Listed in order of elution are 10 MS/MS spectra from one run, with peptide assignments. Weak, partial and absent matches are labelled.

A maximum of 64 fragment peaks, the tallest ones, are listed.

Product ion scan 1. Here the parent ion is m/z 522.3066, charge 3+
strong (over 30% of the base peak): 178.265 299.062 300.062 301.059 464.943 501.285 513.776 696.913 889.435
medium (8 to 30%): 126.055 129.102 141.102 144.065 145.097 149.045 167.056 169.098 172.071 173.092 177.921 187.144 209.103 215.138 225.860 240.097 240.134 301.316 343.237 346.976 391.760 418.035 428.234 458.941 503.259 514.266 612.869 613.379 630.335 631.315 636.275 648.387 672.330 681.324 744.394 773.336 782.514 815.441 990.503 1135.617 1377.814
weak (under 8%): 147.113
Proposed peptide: ATPAADGKAPLTKPVK
Reliability: high
Next best: none in contention
Modified residues: none; From protein: Cell cycle exit and neuronal differentiation protein 1 (Cend1, Q9JKC6); Location: 26-41
Peak labels: 129.102 (y1-H2O); 145.097 (a2); 147.113 (y1); 173.092 (b2); 240.134 (internal-PAA); 343.237 (y3); 391.760 (y7++); 464.943 (y14+++); 612.869 (y12++); 648.387 (y13++); 696.913 (y14++); 782.514 (y7)
Looks chimeric with: QTALQQEAR, 2+, precursor 522.77. Ions: 503.259 (y4); 631.315 (y5); 744.394 (y6); 815.441 (y7)

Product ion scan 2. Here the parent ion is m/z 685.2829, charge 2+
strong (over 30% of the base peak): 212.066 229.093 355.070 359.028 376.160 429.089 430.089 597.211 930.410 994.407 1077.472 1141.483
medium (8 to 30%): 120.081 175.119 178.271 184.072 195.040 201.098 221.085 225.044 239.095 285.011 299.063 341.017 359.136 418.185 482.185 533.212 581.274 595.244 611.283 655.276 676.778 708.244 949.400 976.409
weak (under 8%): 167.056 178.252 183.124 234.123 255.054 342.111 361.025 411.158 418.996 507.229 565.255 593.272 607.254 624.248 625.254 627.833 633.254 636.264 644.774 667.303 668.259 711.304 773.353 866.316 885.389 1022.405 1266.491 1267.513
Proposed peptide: MDLLNDADM[+15.9949]C[+57.0215]R
Reliability: low
Next best: M[+15.9949]DLLNDADMC[+57.0215]R - low
These differ only in where the modification sits.
From protein: Dynein axonemal heavy chain 8 (Dnah8, Q91XQ0); Location: 3578-3588
Peak labels (first sequence): 175.119 (y1); 418.185 (y3-CH4SO); 482.185 (y3); 533.212 (y4-CH4SO); 597.211 (y4); 668.259 (y5); 676.778 (p-NH3++); 773.353 (b7)

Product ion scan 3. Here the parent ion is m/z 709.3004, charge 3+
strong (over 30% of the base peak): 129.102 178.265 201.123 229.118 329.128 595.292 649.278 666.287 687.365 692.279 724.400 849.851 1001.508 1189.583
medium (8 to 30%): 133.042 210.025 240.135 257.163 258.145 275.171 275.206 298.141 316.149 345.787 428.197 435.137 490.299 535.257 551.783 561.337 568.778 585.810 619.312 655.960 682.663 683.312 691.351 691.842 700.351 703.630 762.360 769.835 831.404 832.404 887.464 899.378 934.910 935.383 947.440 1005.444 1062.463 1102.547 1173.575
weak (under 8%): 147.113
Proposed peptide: C[+57.0215]PAVC[+57.0215]TC[+57.0215]SKDNALC[+57.0215]ENAR
Reliability: high
Next best: none in contention
Modified residues: carbamidomethylation on C1, carbamidomethylation on C5, carbamidomethylation on C7 and carbamidomethylation on C14; From protein: Leucine-rich glioma-inactivated protein 1 (Lgi1, Q9JIA1); Location: 42-59
Peak labels: 133.042 (a1); 329.128 (b3); 428.197 (b4); 649.278 (y5); 655.960 (y17+++); 703.630 (p-NH3+++); 762.360 (y6); 769.835 (y13++); 849.851 (y14++); 899.378 (y15++); 934.910 (y16++); 947.440 (y8); 1062.463 (y9)

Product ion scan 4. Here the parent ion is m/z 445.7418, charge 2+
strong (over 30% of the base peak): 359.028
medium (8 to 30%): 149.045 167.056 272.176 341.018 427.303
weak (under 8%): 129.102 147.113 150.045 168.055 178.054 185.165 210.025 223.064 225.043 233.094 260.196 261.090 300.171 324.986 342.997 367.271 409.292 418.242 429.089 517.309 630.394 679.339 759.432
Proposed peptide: MELVAATR
Reliability: high
Next best: none in contention
Modified residues: none; From protein: Protein tweety homolog 1 (Ttyh1, Q9D3A9); Location: 166-173
Peak labels: 233.094 (a2); 261.090 (b2); 418.242 (y4); 517.309 (y5); 630.394 (y6); 759.432 (y7)

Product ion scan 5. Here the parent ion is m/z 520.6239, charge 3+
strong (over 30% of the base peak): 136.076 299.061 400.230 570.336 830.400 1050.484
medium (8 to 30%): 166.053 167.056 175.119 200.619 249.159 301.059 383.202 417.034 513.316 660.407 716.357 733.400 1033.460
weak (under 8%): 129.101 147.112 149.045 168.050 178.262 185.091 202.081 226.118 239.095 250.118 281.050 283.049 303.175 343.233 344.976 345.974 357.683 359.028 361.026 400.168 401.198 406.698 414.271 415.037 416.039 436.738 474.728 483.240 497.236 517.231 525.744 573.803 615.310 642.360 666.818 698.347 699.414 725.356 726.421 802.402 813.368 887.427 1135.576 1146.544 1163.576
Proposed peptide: YLKGHDSVFVAPVK
Reliability: high
Next best: none in contention
Modified residues: none; From protein: Microtubule-associated protein 6 (Map6, Q7TSJ2); Location: 783-796
Peak labels: 129.101 (y1-H2O); 136.076 (immonium Y); 147.112 (y1); 249.159 (a2); 343.233 (y3); 357.683 (b6++); 401.198 (b7++); 414.271 (y4); 573.803 (b10++); 642.360 (y12++); 660.407 (y6)
Looks chimeric with: LTRDETNYGIPQR, 3+, precursor 521.60. Ions: 175.119 (y1); 303.175 (y2); 400.230 (y3); 513.316 (y4); 570.336 (y5); 615.310 (b5); 716.357 (b6); 733.400 (y6); 830.400 (b7); 1050.484 (b9)

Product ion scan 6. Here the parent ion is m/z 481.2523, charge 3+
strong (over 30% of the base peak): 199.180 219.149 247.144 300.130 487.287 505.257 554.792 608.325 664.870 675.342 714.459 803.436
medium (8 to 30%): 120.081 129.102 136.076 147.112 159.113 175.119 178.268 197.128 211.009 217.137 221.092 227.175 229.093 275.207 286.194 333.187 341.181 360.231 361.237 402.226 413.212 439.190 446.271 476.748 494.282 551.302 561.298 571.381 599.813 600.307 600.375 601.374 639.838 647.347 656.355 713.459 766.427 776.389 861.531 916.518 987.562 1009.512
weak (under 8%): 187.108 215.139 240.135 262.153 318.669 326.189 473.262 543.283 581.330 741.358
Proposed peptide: YGLVGGEGGKTTFR
Reliability: high
Next best: none in contention
Modified residues: none; From protein: Tenascin-R (Tnr, Q8BYI9); Location: 538-551
Peak labels: 120.081 (immonium F); 136.076 (immonium Y); 175.119 (y1); 221.092 (b2); 476.748 (y9++); 505.257 (y10++); 554.792 (y11++); 639.838 (y13++); 766.427 (y7); 1009.512 (y10)
Looks chimeric with: LINNAIKNDLASR, 3+, precursor 481.27. Ions: 227.175 (b2); 262.153 (y2); 333.187 (y3); 446.271 (y4); 561.298 (y5); 675.342 (y6); 803.436 (y7); 916.518 (y8); 987.562 (y9)

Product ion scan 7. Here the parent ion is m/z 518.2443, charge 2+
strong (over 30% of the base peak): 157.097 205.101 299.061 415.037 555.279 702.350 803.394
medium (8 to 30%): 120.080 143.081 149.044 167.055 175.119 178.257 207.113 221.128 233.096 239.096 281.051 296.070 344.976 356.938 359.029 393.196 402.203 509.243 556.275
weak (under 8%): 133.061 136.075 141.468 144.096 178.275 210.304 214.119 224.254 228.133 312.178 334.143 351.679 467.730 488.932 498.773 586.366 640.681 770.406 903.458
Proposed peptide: TMTFGWHR
Reliability: very high
Next best: none in contention
Modified residues: none; From protein: Probable proton-coupled zinc antiporter SLC30A3 (Slc30a3, P97441); Location: 133-140
Peak labels: 120.080 (immonium F); 175.119 (y1); 205.101 (a2); 233.096 (b2); 312.178 (y2); 334.143 (b3); 351.679 (y5++); 393.196 (y6-H2O++); 402.203 (y6++); 509.243 (p-H2O++); 555.279 (y4); 702.350 (y5); 803.394 (y6)

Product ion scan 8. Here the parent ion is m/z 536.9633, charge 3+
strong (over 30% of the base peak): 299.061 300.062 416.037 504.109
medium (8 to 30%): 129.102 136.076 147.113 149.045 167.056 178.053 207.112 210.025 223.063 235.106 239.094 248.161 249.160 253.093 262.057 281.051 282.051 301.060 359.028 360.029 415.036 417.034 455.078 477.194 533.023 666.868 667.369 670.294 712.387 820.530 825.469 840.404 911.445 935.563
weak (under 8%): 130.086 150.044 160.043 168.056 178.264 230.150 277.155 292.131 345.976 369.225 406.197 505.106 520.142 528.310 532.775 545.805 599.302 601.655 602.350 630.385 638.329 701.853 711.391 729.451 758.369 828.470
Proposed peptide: YIEIYVQKVNPSR
Reliability: high
Next best: none in contention
Modified residues: none
Peak labels: 136.076 (immonium Y); 249.160 (a2); 277.155 (b2); 406.197 (b3); 545.805 (y9++); 602.350 (y10++); 666.868 (y11++); 667.369 (y11++ isotope); 828.470 (y7)

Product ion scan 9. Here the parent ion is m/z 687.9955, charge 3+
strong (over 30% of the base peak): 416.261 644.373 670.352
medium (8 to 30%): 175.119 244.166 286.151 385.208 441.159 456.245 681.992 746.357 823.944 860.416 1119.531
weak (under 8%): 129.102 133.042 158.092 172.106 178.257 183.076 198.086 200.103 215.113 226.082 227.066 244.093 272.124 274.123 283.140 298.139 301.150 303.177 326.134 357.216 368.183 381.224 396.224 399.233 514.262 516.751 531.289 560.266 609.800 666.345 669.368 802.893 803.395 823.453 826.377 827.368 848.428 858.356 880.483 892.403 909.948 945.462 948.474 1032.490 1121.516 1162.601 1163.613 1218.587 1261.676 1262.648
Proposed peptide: QDVDLC[+57.0215]LVSSC[+57.0215]EFKHPK
Reliability: very high
Next best: none in contention
Modified residues: carbamidomethylation on C6 and carbamidomethylation on C11; From protein: Microtubule-associated protein 1B (Map1b, P14873); Location: 2074-2090
Peak labels: 129.102 (y1-H2O); 133.042 (immonium C(cam)); 226.082 (b2-H2O); 227.066 (b2-NH3); 244.093 (b2); 244.166 (y2); 326.134 (b3-NH3); 381.224 (y3); 441.159 (b4-NH3); 516.751 (y8++); 560.266 (y9++); 609.800 (y10++); 666.345 (y11++); 681.992 (p-H2O+++); 746.357 (y12++); 802.893 (y13++); 803.395 (y13++ isotope); 826.377 (b7-H2O); 827.368 (b7-NH3); 860.416 (y14++); 909.948 (y15++); 945.462 (y7); 1032.490 (y8); 1119.531 (y9); 1218.587 (y10)

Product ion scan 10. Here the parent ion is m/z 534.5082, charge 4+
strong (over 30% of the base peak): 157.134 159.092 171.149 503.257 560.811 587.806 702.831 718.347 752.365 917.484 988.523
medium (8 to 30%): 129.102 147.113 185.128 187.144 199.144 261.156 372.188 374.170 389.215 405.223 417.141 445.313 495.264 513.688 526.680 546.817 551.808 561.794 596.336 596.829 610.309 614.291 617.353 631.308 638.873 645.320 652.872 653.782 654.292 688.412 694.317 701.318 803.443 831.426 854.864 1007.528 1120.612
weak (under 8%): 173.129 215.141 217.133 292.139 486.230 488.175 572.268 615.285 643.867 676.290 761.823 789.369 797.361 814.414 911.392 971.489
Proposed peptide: VTLLDASEYEC[+57.0215]EVEKHGR
Reliability: high
Next best: none in contention
Modified residues: carbamidomethylation on C11; From protein: Band 4.1-like protein 1 (Epb41l1, Q9Z2H5); Location: 101-118
Peak labels: 173.129 (a2); 572.268 (y9++); 653.782 (y10++); 654.292 (b17+++); 761.823 (y12++); 797.361 (y13++); 854.864 (y14++); 911.392 (y15++)

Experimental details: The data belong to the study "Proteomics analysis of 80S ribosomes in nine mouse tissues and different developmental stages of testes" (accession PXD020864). Sample from Mus musculus. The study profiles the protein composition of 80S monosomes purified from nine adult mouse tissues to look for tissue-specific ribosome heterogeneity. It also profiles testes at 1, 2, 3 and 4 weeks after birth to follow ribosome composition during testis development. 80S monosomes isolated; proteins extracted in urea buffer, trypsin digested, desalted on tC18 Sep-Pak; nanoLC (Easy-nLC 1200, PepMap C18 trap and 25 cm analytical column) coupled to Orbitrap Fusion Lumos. Recorded for this sample: material: brain; time: adult; extract: 80S ribosome (monosome) proteins. Protease used: trypsin. The mass spectrometer used was Orbitrap Fusion Lumos, with HCD as the fragmentation method.